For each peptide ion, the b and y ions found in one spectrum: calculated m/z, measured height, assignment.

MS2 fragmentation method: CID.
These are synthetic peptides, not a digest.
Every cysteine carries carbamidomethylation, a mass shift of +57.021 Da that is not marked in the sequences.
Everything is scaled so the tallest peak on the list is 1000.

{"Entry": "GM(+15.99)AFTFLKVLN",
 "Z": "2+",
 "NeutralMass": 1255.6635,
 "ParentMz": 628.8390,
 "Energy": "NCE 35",
 "data": [[205.064,100,"b(2)"],[246.145,150,"y(2)"],[276.101,180,"b(3)"],[345.213,70,"y(3)"],[367.234,40,"y(6)++"],[417.758,20,"y(7)++"],[423.170,170,"b(4)"],[456.736,60,"b(8)++"],[473.308,460,"y(4)"],[491.292,30,"y(8)++"],[506.270,190,"b(9)++"],[524.217,200,"b(5)"],[526.811,40,"y(9)++"],[562.812,520,"b(10)++"],[586.392,390,"y(5)"],[600.328,150,"y(10)++"],[671.286,150,"b(6)"],[733.461,440,"y(6)"],[784.370,310,"b(7)"],[834.508,730,"y(7)"],[912.465,200,"b(8)"],[981.577,320,"y(8)"],[1011.533,680,"b(9)"],[1052.614,320,"y(9)"],[1124.617,1000,"b(10)"]]}

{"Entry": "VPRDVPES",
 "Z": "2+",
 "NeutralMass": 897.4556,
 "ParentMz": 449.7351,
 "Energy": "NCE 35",
 "data": [[332.145,380,"y(3)"],[332.692,180,"b(6)++"],[353.230,10,"b(3)"],[397.214,1000,"b(7)++"],[400.201,40,"y(7)++"],[431.214,90,"y(4)"],[468.257,50,"b(4)"],[567.325,510,"b(5)"],[664.378,20,"b(6)"],[793.420,170,"b(7)"],[799.394,30,"y(7)"]]}

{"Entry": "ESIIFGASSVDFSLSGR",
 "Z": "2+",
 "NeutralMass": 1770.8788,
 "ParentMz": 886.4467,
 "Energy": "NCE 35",
 "data": [[319.172,310,"y(3)"],[330.166,80,"b(3)"],[432.257,210,"y(4)"],[443.250,170,"b(4)"],[519.289,260,"y(5)"],[527.762,20,"y(10)++"],[590.318,120,"b(5)"],[591.791,30,"y(12)++"],[647.340,60,"b(6)"],[665.325,140,"y(13)++"],[666.357,580,"y(6)"],[718.377,200,"b(7)"],[721.867,250,"y(14)++"],[778.409,70,"y(15)++"],[781.384,910,"y(7)"],[805.409,130,"b(8)"],[821.925,80,"y(16)++"],[880.452,180,"y(8)"],[967.484,470,"y(9)"],[991.509,120,"b(10)"],[1054.516,850,"y(10)"],[1106.536,230,"b(11)"],[1125.553,290,"y(11)"],[1182.575,1000,"y(12)"],[1253.605,80,"b(12)"],[1329.643,810,"y(13)"],[1340.637,120,"b(13)"],[1442.727,100,"y(14)"],[1453.721,230,"b(14)"],[1540.753,60,"b(15)"],[1597.774,30,"b(16)"]]}

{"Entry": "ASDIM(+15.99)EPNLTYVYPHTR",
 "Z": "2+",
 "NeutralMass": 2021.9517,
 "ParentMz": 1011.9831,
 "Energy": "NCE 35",
 "data": [[413.226,40,"y(3)"],[510.278,1000,"y(4)"],[534.223,50,"b(5)"],[575.306,10,"y(9)++"],[663.265,160,"b(6)"],[673.342,990,"y(5)"],[680.854,30,"y(11)++"],[745.375,20,"y(12)++"],[760.318,40,"b(7)"],[772.410,280,"y(6)"],[818.893,140,"y(13)++"],[874.361,30,"b(8)"],[875.435,320,"y(14)++"],[924.927,40,"b(16)++"],[932.949,30,"y(15)++"],[935.473,340,"y(7)"],[976.465,60,"y(16)++"],[987.445,80,"b(9)"],[1036.521,230,"y(8)"],[1088.493,140,"b(10)"],[1149.605,100,"y(9)"],[1251.556,70,"b(11)"],[1263.648,60,"y(10)"],[1350.625,290,"b(12)"],[1360.701,1000,"y(11)"],[1489.743,210,"y(12)"],[1513.688,330,"b(13)"],[1636.779,100,"y(13)"],[1747.800,30,"b(15)"],[1749.863,20,"y(14)"],[1848.847,30,"b(16)"]]}

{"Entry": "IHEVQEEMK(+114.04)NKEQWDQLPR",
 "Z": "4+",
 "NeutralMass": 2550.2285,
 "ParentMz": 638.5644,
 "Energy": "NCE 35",
 "data": [[240.134,20,"b(4)++"],[251.150,300,"b(2)"],[257.161,30,"y(4)++"],[272.172,200,"y(2)"],[304.164,20,"b(5)++"],[314.674,40,"y(5)++"],[368.685,50,"b(6)++"],[380.193,150,"b(3)"],[385.256,190,"y(3)"],[400.544,10,"y(9)+++"],[407.714,60,"y(6)++"],[413.533,50,"b(9)+++"],[433.206,80,"b(7)++"],[451.547,60,"b(10)+++"],[471.743,100,"y(7)++"],[479.261,110,"b(4)"],[494.245,60,"b(11)+++"],[498.726,60,"b(8)++"],[513.314,640,"y(4)"],[519.271,110,"y(11)+++"],[536.265,60,"y(8)++"],[537.259,60,"b(12)+++"],[562.951,470,"y(12)+++"],[579.946,140,"b(13)+++"],[600.312,490,"y(9)++"],[605.965,710,"y(13)+++"],[607.320,310,"b(5)"],[619.795,460,"b(9)++"],[628.341,460,"y(5)"],[648.979,70,"y(14)+++"],[657.333,290,"y(10)++"],[676.817,50,"b(10)++"],[680.314,370,"b(15)+++"],[691.665,30,"y(15)+++"],[723.001,140,"b(16)+++"],[724.688,120,"y(16)+++"],[736.362,260,"b(6)"],[740.864,120,"b(11)++"],[760.695,90,"b(17)+++"],[767.702,1000,"y(17)+++"],[778.402,570,"y(11)++"],[793.046,30,"b(18)+++"],[805.386,70,"b(12)++"],[813.389,250,"y(18)+++"],[814.421,470,"y(6)"],[843.923,500,"y(12)++"],[865.405,650,"b(7)"],[869.415,140,"b(13)++"],[908.444,170,"y(13)++"],[942.479,100,"y(7)"],[962.455,40,"b(14)++"],[972.965,200,"y(14)++"],[996.445,80,"b(8)"],[1019.968,30,"b(15)++"],[1036.995,50,"y(15)++"],[1071.522,30,"y(8)"]]}

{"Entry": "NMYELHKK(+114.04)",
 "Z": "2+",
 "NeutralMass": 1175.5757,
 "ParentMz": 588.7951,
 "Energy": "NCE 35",
 "data": [[246.091,160,"b(2)"],[261.156,310,"y(1)"],[320.200,60,"y(4)++"],[384.722,30,"y(5)++"],[389.251,630,"y(2)"],[409.154,310,"b(3)"],[458.721,250,"b(7)++"],[466.253,800,"y(6)++"],[526.310,640,"y(3)"],[531.774,1000,"y(7)++"],[538.197,230,"b(4)"],[639.394,460,"y(4)"],[651.281,100,"b(5)"],[768.436,580,"y(5)"],[788.340,310,"b(6)"],[916.435,390,"b(7)"],[931.500,830,"y(6)"],[1062.540,40,"y(7)"]]}

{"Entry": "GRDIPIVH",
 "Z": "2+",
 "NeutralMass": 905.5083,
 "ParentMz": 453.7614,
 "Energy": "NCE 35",
 "data": [[156.077,480,"y(1)"],[214.130,10,"b(2)"],[255.145,160,"y(2)"],[270.150,40,"b(5)++"],[329.157,70,"b(3)"],[368.229,790,"y(3)"],[376.227,30,"b(7)++"],[425.251,30,"y(7)++"],[442.241,100,"b(4)"],[465.282,60,"y(4)"],[539.294,10,"b(5)"],[578.366,50,"y(5)"],[652.378,290,"b(6)"],[693.393,30,"y(6)"],[751.446,1000,"b(7)"]]}

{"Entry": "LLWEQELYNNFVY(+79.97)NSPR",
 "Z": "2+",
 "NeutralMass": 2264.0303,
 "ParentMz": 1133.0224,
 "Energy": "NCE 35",
 "data": [[359.204,100,"y(3)"],[413.255,20,"b(3)"],[473.247,170,"y(4)"],[542.297,50,"b(4)"],[670.356,70,"b(5)"],[716.276,950,"y(5)"],[798.348,40,"y(12)++"],[799.398,200,"b(6)"],[815.345,400,"y(6)"],[862.377,30,"y(13)++"],[912.483,290,"b(7)"],[926.899,40,"y(14)++"],[962.413,430,"y(7)"],[1019.938,170,"y(15)++"],[1075.546,440,"b(8)"],[1076.456,710,"y(8)"],[1189.589,140,"b(9)"],[1190.499,1000,"y(9)"],[1303.632,140,"b(10)"],[1353.562,840,"y(10)"],[1450.700,250,"b(11)"],[1466.646,410,"y(11)"],[1549.769,330,"b(12)"],[1595.689,110,"y(12)"],[1723.748,20,"y(13)"],[1792.798,100,"b(13)"],[1852.790,20,"y(14)"],[1906.841,100,"b(14)"],[1993.873,80,"b(15)"]]}

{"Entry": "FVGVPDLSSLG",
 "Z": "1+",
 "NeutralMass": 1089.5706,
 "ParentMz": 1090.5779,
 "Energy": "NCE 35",
 "data": [[403.234,20,"b(4)"],[500.287,40,"b(5)"],[615.314,50,"b(6)"],[688.351,1000,"y(7)"],[728.398,160,"b(7)"],[787.420,100,"y(8)"],[815.430,120,"b(8)"],[844.441,200,"y(9)"],[902.462,140,"b(9)"],[1015.546,790,"b(10)"]]}

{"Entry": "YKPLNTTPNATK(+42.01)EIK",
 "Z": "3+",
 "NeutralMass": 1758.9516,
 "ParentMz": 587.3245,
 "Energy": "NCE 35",
 "data": [[260.197,30,"y(2)"],[292.166,100,"b(2)"],[330.700,20,"y(5)++"],[359.200,20,"b(6)++"],[389.239,20,"y(3)"],[409.724,80,"b(7)++"],[458.250,20,"b(8)++"],[471.766,1000,"y(8)++"],[502.302,50,"b(4)"],[515.272,40,"b(9)++"],[522.290,70,"y(9)++"],[550.790,30,"b(10)++"],[559.345,60,"y(4)"],[572.814,80,"y(10)++"],[601.314,10,"b(11)++"],[616.345,20,"b(5)"],[629.836,30,"y(11)++"],[660.393,70,"y(5)"],[686.367,20,"b(12)++"],[717.393,50,"b(6)"],[731.430,70,"y(6)"],[734.904,490,"y(13)++"],[750.888,30,"b(13)++"],[798.951,40,"y(14)++"],[807.430,40,"b(14)++"],[818.441,370,"b(7)"],[845.473,40,"y(7)"],[942.525,480,"y(8)"]]}

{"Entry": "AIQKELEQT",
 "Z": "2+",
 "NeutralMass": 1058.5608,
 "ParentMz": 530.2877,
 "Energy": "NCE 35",
 "data": [[185.128,160,"b(2)"],[248.124,140,"y(2)"],[313.187,150,"b(3)"],[342.208,50,"b(6)++"],[377.167,340,"y(3)"],[406.729,60,"b(7)++"],[438.227,500,"y(7)++"],[441.282,60,"b(4)"],[470.759,1000,"b(8)++"],[490.251,50,"y(4)"],[494.769,60,"y(8)++"],[570.325,80,"b(5)"],[619.293,70,"y(5)"],[683.409,810,"b(6)"],[747.388,230,"y(6)"],[812.451,470,"b(7)"],[875.447,310,"y(7)"],[940.510,190,"b(8)"]]}

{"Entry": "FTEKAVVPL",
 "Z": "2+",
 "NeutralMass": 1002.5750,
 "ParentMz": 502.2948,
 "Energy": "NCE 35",
 "data": [[229.155,710,"y(2)"],[249.123,20,"b(2)"],[328.223,80,"y(3)"],[427.292,40,"y(4)"],[436.747,110,"b(8)++"],[676.366,90,"b(6)"],[755.466,50,"y(7)"],[775.435,1000,"b(7)"]]}

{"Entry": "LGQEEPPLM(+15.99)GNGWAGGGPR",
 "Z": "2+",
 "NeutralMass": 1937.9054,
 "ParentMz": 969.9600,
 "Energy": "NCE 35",
 "data": [[428.214,20,"b(4)"],[443.236,70,"y(5)"],[514.273,60,"y(6)"],[557.257,100,"b(5)"],[643.309,10,"y(13)++"],[654.309,20,"b(6)"],[691.835,1000,"y(14)++"],[700.353,30,"y(7)"],[756.357,30,"y(15)++"],[757.374,60,"y(8)"],[820.878,30,"y(16)++"],[864.446,70,"b(8)"],[871.417,30,"y(9)"],[884.907,40,"y(17)++"],[913.418,30,"y(18)++"],[928.438,220,"y(10)"],[1011.482,110,"b(9)"],[1068.503,10,"b(10)"],[1075.474,80,"y(11)"],[1182.546,30,"b(11)"],[1188.558,10,"y(12)"],[1239.567,10,"b(12)"],[1285.611,60,"y(13)"],[1382.663,490,"y(14)"],[1425.647,30,"b(13)"],[1496.684,40,"b(14)"],[1511.706,20,"y(15)"]]}

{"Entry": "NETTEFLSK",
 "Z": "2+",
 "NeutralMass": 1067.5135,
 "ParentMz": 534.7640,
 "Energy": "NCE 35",
 "data": [[234.145,90,"y(2)"],[244.093,390,"b(2)"],[345.140,70,"b(3)"],[347.229,50,"y(3)"],[413.221,10,"y(7)++"],[446.188,20,"b(4)"],[477.743,30,"y(8)++"],[494.297,120,"y(4)"],[575.231,20,"b(5)"],[623.340,100,"y(5)"],[724.388,280,"y(6)"],[825.435,1000,"y(7)"],[835.383,40,"b(7)"],[922.415,20,"b(8)"],[954.478,10,"y(8)"]]}